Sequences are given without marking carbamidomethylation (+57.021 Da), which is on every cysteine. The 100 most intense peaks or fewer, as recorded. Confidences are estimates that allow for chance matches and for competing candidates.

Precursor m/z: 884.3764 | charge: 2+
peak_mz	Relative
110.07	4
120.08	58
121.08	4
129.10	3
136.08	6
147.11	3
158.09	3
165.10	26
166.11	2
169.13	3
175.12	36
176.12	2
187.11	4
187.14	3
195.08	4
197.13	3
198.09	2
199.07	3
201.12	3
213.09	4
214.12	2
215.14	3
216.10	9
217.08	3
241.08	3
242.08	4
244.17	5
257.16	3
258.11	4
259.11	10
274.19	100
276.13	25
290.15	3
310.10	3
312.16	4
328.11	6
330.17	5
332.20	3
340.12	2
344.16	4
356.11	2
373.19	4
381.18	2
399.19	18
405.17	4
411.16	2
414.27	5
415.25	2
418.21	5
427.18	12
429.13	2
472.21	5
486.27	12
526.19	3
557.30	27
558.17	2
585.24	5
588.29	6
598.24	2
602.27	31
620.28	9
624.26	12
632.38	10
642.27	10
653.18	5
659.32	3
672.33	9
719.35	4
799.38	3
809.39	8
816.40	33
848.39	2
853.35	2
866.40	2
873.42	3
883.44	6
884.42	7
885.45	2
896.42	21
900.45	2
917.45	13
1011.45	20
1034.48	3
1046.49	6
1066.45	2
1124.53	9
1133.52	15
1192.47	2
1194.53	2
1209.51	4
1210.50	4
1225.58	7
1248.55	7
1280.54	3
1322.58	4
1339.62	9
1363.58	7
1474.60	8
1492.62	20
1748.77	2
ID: FQEDDSETPVW(+15.99)QDR
Confidence in the match: 90%
Mods: oxidation on W11
Chemical formula: C75H106N20O30
Explained intensity: 37%
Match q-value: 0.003
Observed mass: 1766.738 Da
Annotated peaks: imm. F 120.08, imm. F isotope 121.08, y1-NH3 158.09, y1 175.12, y1 isotope 176.12, b2-NH3 259.11, b2 276.13, y2 290.15, b3 405.17, y3 418.21, y4-H2O 602.27, y4 620.28, y5 719.35, y6-NH3 799.38, y6 816.40, y7 917.45, y8 1046.49, y9 1133.52, y10 1248.55, y11 1363.58, y12-H2O 1474.60, y12 1492.62

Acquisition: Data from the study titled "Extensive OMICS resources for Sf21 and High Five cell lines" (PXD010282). Species in the dataset: Spodoptera frugiperda and Trichoplusia ni. Enzyme used for proteolysis: trypsin. Note that fragments of known charge are reported as if singly charged.